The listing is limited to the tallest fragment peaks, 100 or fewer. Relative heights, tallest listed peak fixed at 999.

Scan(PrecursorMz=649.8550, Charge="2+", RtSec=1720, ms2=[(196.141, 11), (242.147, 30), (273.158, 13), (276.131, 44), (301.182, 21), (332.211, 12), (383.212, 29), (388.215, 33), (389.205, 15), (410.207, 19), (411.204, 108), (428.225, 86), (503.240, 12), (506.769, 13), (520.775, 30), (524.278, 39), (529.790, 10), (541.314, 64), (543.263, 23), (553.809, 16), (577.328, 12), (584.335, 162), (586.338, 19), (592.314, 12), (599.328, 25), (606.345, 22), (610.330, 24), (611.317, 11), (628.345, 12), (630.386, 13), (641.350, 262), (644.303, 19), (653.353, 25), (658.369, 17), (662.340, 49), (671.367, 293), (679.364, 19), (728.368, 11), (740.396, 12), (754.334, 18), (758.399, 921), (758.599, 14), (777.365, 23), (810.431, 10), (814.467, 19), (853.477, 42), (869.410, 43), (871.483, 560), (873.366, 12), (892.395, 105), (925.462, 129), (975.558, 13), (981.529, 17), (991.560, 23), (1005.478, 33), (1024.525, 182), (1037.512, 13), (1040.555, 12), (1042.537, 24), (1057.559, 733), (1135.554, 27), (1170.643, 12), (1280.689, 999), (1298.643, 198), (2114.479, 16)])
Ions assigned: 301.182 [y3 +GPK]; 388.215 [y4 +S]; 584.335 [y6 +PV]; 671.367 [y7 +S]; 758.399 [y8 +S]; 871.483 [y9 +L]; 1057.559 [y10 +W]; 1170.643 [y11 +I]; 242.147 [b2 +QI]; 428.225 [b3 +W]; 541.314 [b4 +L]; 628.345 [b5 +S]; 653.353 [y7-H2O]; 740.396 [y8-H2O]; 853.477 [y9-H2O]; 520.775 [y10-NH3 2+]; 411.204 [b3-NH3]; 524.278 [b4-NH3]; 610.330 [b5-H2O]; 611.317 [b5-NH3]
Proposed sequence: QIWLSSPVSGPK
Confidence: high, 99%
Modifications: none; Formula: C60H95N15O17; Intensity explained: 55%; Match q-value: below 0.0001; Protein's organism: Periconia digitata; Precursor neutral mass: 1297.695 Da

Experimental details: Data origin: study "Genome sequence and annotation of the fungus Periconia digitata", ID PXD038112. The sample derives from Periconia digitata. Sample conditions: strain: Y3 (CNCM I-4278); material: mycelium. Proteolysis: trypsin. Spectra from timsTOF Pro.